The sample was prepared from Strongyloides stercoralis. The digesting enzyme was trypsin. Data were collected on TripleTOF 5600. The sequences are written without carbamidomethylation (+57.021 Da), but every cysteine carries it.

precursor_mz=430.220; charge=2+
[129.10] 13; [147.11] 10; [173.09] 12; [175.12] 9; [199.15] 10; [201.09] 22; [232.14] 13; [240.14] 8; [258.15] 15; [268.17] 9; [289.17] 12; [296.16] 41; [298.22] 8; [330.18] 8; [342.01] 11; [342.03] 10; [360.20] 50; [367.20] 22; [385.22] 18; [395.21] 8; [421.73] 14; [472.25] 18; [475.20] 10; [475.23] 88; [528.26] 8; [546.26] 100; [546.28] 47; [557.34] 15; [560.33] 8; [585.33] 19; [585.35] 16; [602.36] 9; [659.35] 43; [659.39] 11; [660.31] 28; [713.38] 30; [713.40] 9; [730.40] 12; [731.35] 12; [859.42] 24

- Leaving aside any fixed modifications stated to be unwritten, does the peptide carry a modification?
  No.

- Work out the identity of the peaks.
  175.12 -> y1, 289.17 -> y2, 360.20 -> y3, 475.23 -> y4, 546.26 -> y5, 659.35 -> y6, 330.18 -> y6^2, 730.40 -> y7, 201.09 -> b2, 385.22 -> b4, 528.26 -> y5-H2O, 296.16 -> b3-H2O, 367.20 -> b4-H2O, 173.09 -> a2

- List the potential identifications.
  EALADANR
How sure: confident, 99%

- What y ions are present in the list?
  y1, y2, y3, y4, y5, y6 and y7.

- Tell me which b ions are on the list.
  b2 and b4.

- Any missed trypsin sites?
  No missed cleavages.